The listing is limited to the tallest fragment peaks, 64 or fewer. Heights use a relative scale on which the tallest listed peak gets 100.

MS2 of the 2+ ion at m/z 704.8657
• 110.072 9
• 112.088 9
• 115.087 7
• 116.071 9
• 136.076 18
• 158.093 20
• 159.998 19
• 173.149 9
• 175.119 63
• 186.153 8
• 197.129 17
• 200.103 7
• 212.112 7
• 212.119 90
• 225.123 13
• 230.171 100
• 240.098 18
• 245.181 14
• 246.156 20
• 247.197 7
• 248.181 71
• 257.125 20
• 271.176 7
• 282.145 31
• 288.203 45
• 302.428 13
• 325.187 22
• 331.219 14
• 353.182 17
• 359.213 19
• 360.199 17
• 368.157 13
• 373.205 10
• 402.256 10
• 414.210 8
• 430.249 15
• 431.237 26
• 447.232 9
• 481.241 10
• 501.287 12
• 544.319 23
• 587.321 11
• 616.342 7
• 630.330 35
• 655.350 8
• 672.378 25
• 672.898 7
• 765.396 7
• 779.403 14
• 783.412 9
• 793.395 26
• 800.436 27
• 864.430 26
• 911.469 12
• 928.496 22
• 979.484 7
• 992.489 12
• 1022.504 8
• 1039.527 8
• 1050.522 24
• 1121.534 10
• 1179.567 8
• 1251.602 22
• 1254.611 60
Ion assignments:
175.119	y1 +R
288.203	y2 +L
616.342	y5 +AQE
779.403	y6 +Y
979.484	y8 +AE
1050.522	y9 +A
359.213	b1 +[+229.1629]-E
430.249	b2 +A
501.287	b3 +A
630.330	b4 +E
793.395	b5 +Y
864.430	b6 +A
992.489	b7 +Q
1121.534	b8 +E
158.093	y1-NH3
271.176	y2-NH3
481.241	y8-H2O²⁺
331.219	a1
402.256	a2
765.396	a5
112.088	imm. R-NH3
136.076	imm. Y
230.171	intact tag
Leading candidate: [+229.1629]-EAAEYAQELR
Reliability: 0.99
Modifications: a TMT 6/10/11-plex tag on the N-terminus
Formula: C58[13C]4H98N15[15N]O21
Intensity explained: 40%
Order not fixed by the main ion series: none

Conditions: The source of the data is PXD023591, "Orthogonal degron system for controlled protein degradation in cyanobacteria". Sampled organism(s): Synechococcus elongatus PCC 7942 = FACHB-805. For digestion, trypsin was used.